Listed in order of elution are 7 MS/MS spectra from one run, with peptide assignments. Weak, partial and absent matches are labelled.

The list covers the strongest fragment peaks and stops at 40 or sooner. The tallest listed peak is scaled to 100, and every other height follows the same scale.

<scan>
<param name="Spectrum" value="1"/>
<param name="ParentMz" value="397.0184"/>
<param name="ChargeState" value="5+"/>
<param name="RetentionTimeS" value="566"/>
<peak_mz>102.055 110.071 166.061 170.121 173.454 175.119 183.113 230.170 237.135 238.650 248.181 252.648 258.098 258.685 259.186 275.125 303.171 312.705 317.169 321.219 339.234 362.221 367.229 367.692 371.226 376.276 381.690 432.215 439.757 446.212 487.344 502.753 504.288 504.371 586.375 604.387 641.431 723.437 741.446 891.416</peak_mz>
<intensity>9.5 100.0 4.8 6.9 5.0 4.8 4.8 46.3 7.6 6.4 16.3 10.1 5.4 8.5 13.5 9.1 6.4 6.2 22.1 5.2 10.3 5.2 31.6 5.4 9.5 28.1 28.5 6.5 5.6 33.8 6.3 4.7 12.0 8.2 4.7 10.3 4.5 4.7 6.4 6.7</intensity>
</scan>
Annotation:
y(1) +K(tmt) 376.276
y(2) +K(succ) 604.387
y(3) +H 741.446
y(3)++ 371.226
y(4)++ +H 439.757
b(1) +(tmt)-H 367.229
b(2) +H 504.288
b(2)++ 252.648
b(3)++ +E 317.169
b(4)++ +E 381.690
b(5) +E 891.416
b(5)++ 446.212
b(6)++ +I 502.753
y(2)-H2O 586.375
y(3)-H2O 723.437
a(1) 339.234
internal-VH 237.135
internal-HH 275.125
Imm-E 102.055
Imm-H 110.071
tag ion 230.170
Peptide matches:
  (tmt)-HHEEEIVHHK(succ)K(tmt), probability 0.85
Elemental formula: C82[13C]8H139N23[15N]2O25 | Calculated monoisotopic mass: 1980.0583 Da | Matched intensity: 76% | Cleavages seen: 10 of 10 | Protein match: ATPase inhibitor, mitochondrial (ATP5IF1, Q9UII2) | Protein's organism: Homo sapiens | Observed mass: 1980.056 Da

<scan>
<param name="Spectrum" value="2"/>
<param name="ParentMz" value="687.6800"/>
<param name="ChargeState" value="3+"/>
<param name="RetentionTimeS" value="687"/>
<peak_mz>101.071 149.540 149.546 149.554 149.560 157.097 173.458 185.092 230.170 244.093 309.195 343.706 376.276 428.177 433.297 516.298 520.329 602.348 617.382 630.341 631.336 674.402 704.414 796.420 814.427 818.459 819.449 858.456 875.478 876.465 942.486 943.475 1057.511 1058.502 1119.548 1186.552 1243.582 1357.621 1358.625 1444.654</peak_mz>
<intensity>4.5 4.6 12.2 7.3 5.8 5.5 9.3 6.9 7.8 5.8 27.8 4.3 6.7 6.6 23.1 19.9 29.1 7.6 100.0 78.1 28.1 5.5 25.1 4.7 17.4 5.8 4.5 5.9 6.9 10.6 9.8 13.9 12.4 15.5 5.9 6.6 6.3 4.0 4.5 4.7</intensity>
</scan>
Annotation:
y(1) +K(tmt) 376.276
y(2) +G 433.297
y(3) +S 520.329
y(4) +P 617.382
y(4)++ 309.195
y(5) +S 704.414
y(6) +N 818.459
y(7) +G 875.478
y(9) +DQ(deam) 1119.548
b(3) +(tmt)-GTQ 516.298
b(4) +N 630.341
b(6) +PS 814.427
b(7) +Q 942.486
b(8) +D 1057.511
b(9) +Q(deam) 1186.552
b(10) +G 1243.582
b(11) +N 1357.621
b(12) +S 1444.654
y(5)-H2O++ 343.706
y(7)-NH3 858.456
b(6)-H2O 796.420
a(4) 602.348
internal-PS-CO 157.097
internal-PS 185.092
internal-QD 244.093
internal-PSQD 428.177
Imm-Q 101.071
tag ion 230.170
b(11) M+1 1358.625
Peptide matches:
  (tmt)-GTQNPSQDQ(deam)GNSPSGK(tmt), probability 0.85
  (tmt)-GTQNPSQDQGN(deam)SPSGK(tmt), probability 0.05
  (tmt)-GTQNPSQ(deam)DQGNSPSGK(tmt), probability 0.05
The fragments leave the site open.
Elemental formula: C78[13C]8H139N23[15N]2O33 | Calculated monoisotopic mass: 2060.0176 Da | Matched intensity: 79% | Cleavages seen: 12 of 15 | Observed mass: 2060.018 Da

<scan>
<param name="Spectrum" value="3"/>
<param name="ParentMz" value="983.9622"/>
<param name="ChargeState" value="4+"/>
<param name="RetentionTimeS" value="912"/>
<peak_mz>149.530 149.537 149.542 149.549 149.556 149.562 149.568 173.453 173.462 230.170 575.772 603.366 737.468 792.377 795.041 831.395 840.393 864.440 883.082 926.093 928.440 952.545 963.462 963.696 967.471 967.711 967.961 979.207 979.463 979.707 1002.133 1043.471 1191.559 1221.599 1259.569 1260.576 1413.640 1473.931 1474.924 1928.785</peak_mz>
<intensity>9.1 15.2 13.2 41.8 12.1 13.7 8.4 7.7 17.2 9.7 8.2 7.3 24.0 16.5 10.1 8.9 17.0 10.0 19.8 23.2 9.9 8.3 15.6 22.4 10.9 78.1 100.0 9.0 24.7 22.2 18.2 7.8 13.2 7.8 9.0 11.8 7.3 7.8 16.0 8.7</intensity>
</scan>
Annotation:
y(6) 928.440
y(7) +D 1043.471
b(6) 792.377
b(9)++ +RSD 575.772
b(17)++ 1191.559
b(19)+++ +HQ 883.082
b(20)+++ +E 926.093
b(22)+++ +LD 1002.133
y(4)-CH4SO 603.366
y(6)-CH4SO 864.440
y(9)-CH4SO 1221.599
parent-CH4SO++++ 967.711
parent-H2O++++ 979.207
tag ion 230.170
parent-CH4SO++++ M+1 967.961
parent-H2O++++ M+1 979.463
parent-H2O++++ M+2 979.707
Peptide matches:
  (tmt)-AASMSN(deam)RSDK(tmt)AEEQC(cam)QEHQELDC(cam)TSGM(ox)K(tmt) picked at isotope +1, probability 0.65
Observed mass: 3931.820 Da (M+1 peak)

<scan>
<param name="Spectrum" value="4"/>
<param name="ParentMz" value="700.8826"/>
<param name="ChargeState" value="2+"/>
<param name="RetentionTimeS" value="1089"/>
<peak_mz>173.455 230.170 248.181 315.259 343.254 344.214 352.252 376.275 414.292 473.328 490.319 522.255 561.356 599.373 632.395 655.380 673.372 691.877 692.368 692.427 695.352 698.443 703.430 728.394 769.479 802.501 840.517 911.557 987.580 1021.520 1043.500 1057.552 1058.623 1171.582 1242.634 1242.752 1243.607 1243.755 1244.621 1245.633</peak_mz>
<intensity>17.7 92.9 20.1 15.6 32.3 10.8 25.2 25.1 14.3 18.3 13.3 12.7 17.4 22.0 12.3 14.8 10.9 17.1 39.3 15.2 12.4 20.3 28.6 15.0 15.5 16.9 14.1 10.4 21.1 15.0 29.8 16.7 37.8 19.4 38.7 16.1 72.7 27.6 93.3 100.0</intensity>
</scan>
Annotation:
y(1) +K(tmt) 376.275
y(7) 1057.552
b(1) +(tmt)-N 344.214
b(4) +SIE(na) 695.352
parent-H2O++ 691.877
parent-NH3++ 692.368
tag ion 230.170
Peptide matches:
  (tmt)-NSIEAVC(cam)K(tmt) + a sodium ion in place of a proton (+21.982 Da) (site open), probability 0.30
Observed mass: 1399.751 Da

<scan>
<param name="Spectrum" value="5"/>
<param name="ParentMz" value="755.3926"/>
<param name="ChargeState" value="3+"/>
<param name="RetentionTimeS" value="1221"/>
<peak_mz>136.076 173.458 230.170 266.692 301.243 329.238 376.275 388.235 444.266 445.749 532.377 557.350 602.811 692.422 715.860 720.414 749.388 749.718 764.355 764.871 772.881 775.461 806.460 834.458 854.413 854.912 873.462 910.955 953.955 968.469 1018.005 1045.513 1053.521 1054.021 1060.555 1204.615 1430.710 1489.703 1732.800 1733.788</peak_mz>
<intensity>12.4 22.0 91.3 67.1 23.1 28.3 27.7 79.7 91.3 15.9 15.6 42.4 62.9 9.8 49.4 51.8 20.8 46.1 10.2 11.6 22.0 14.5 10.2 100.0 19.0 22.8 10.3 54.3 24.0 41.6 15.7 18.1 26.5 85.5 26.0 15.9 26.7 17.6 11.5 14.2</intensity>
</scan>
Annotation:
y(1) +K(tmt) 376.275
y(2) +R 532.377
y(2)++ 266.692
y(4) +QD 775.461
y(4)++ 388.235
y(5)++ +D 445.749
y(8) +GQQ(deam) 1204.615
y(8)++ 602.811
y(10) +PE 1430.710
y(10)++ 715.860
y(11)++ +N 772.881
y(12)++ +Y 854.413
y(13)++ +L 910.955
y(14)++ +D 968.469
b(1) +(tmt)-V 329.238
b(2) +D 444.266
b(3) +L 557.350
b(4) +Y 720.414
b(5) +N 834.458
b(7) +PE 1060.555
b(11) 1489.703
b(13) +QD 1732.800
y(5)-NH3 873.462
a(1) 301.243
a(4) 692.422
a(5) 806.460
parent-H2O+++ 749.388
parent-NH3+++ 749.718
Imm-Y 136.076
tag ion 230.170
y(12)++ M+1 854.912
b(13) M+1 1733.788
Peptide matches:
  (tmt)-VDLYNPEGQQ(deam)DQDRK(tmt), probability 0.70
  (tmt)-VDLYNPEGQ(deam)QDQDRK(tmt), probability 0.30
The fragments leave the site open.
Protein match: A-kinase anchor protein 4 (AKAP4, Q5JQC9) | Protein's organism: Homo sapiens | Observed mass: 2263.156 Da

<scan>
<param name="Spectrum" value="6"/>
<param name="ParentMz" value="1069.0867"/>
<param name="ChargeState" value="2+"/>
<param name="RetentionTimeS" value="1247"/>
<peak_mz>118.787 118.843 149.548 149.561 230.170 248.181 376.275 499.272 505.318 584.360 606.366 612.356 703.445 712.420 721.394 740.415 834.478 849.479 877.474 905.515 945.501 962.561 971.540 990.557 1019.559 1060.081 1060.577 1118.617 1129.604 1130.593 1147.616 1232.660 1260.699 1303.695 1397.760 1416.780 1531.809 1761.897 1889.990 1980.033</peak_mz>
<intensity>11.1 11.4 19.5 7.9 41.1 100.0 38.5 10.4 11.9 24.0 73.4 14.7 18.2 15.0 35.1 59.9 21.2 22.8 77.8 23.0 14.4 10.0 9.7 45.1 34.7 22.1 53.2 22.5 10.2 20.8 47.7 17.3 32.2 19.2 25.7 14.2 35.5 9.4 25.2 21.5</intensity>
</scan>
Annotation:
y(1) +K(tmt) 376.275
y(2) +E 505.318
y(3) +T 606.366
y(4) +D 721.394
y(5) +I 834.478
y(6) +A 905.515
y(7) +N 1019.559
y(8) +Q 1147.616
y(9) +I 1260.699
y(10) +H 1397.760
b(3) +(tmt)-Q(-nh3)AS 499.272
b(4) +I 612.356
b(5) +Q 740.415
b(6) +H 877.474
b(7) +I 990.557
b(8) +Q 1118.617
b(9) +N 1232.660
b(10) +A 1303.695
b(11) +I 1416.780
b(12) +D 1531.809
b(14) +TE 1761.897
y(8)-H2O 1129.604
y(8)-NH3 1130.593
a(4) 584.360
a(5) 712.420
a(6) 849.479
a(7) 962.561
parent-H2O++ 1060.081
parent-NH3++ 1060.577
tag ion 230.170
Peptide matches:
  (tmt)-Q(-nh3)ASIQHIQNAIDTEK(tmt), probability 0.65
Observed mass: 2136.159 Da

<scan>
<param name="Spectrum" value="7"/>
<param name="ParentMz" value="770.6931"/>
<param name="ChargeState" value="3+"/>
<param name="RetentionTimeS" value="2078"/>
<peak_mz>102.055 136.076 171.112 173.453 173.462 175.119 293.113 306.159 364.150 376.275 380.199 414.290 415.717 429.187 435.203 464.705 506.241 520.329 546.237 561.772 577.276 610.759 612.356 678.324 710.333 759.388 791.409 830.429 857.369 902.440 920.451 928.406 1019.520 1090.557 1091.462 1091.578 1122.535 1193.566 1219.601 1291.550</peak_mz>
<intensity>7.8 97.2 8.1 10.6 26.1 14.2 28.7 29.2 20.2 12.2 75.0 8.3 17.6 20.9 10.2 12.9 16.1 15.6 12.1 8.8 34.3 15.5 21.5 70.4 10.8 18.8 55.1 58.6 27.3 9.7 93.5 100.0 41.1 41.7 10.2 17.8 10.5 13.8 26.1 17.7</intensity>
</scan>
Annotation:
y(1) +R 175.119
y(2) +M 306.159
y(3) +E 435.203
y(4) +A 506.241
y(5) +A 577.276
y(6) +T 678.324
y(7) +L 791.409
y(8) +E 920.451
y(9) +V 1019.520
y(10) +A 1090.557
y(11) +E 1219.601
b(2) +(tmt)-IA 414.290
b(4) +S(ph)E 710.333
b(5) +M(ox) 857.369
b(6) +A 928.406
b(7) +Y 1091.462
b(9) +EA 1291.550
y(8)-H2O 902.440
b(4)-H3PO4 612.356
b(5)-H3PO4 759.388
b(6)-H3PO4 830.429
b(8)-H3PO4 1122.535
b(9)-H3PO4 1193.566
internal-AV 171.112
internal-YE 293.113
internal-AYE 364.150
Imm-E 102.055
Imm-Y 136.076
Peptide matches:
  (tmt)-IAS(ph)EM(ox)AYEAVELTAAEMR, probability 0.98
Elemental formula: C92[13C]4H158N22[15N]O36PS2 | Calculated monoisotopic mass: 2309.0523 Da | Matched intensity: 79% | Cleavages seen: 15 of 17 | Protein match: A-kinase anchor protein 4 (AKAP4, Q5JQC9) | Protein's organism: Homo sapiens | Observed mass: 2309.057 Da

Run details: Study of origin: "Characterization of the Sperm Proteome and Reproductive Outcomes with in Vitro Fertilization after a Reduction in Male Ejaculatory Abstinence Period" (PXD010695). The sample was obtained from Homo sapiens. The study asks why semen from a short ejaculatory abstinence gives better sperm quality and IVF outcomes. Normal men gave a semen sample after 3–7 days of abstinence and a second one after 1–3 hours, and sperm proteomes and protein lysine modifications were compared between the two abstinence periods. Conditions of this sample: material: sperm from semen; clinical group: normal. Digestion: trypsin. MS2 spectra: HCD, acquired on Orbitrap Fusion.